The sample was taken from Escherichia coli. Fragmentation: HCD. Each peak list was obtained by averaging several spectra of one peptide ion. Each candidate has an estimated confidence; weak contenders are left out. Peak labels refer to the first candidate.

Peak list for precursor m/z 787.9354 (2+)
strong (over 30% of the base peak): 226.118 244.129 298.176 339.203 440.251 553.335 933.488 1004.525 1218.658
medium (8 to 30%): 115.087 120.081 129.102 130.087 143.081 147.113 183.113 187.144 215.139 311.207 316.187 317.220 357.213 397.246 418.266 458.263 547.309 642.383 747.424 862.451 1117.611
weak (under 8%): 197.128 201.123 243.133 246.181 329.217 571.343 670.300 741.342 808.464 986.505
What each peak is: y1 (147.113); y2 (246.181); y3 (317.220); y4 (418.266); y5 (547.309); y7 (747.424); y8 (862.451); y9 (933.488); y10 (1004.525); y11 (1117.611); y12 (1218.658); b1 (143.081); b2 (244.129); b3 (357.213); b4 (458.263); b5 (571.343); b6 (642.383); y1-H2O (129.102); y1-NH3 (130.087); b2-H2O (226.118); b3-H2O (339.203); b4-H2O (440.251); b5-H2O (553.335); a1 (115.087); a3 (329.217); SI-H2O internal (183.113); TI-CO internal (187.144); TI-H2O internal (197.128); SI internal (201.123); TI internal (215.139); IE internal (243.133); TIT-H2O internal (298.176); TIT internal (316.187)
Best hit: [+43.0058]-VTITIAADSIETAVK 99%
Formula: C68H119N17O25; Calculated mass: 1573.8563 Da; Bonds covered: 13 of 14; Source protein: Trigger factor (tig, P0A850); Order not shown by the fragments: S9-I10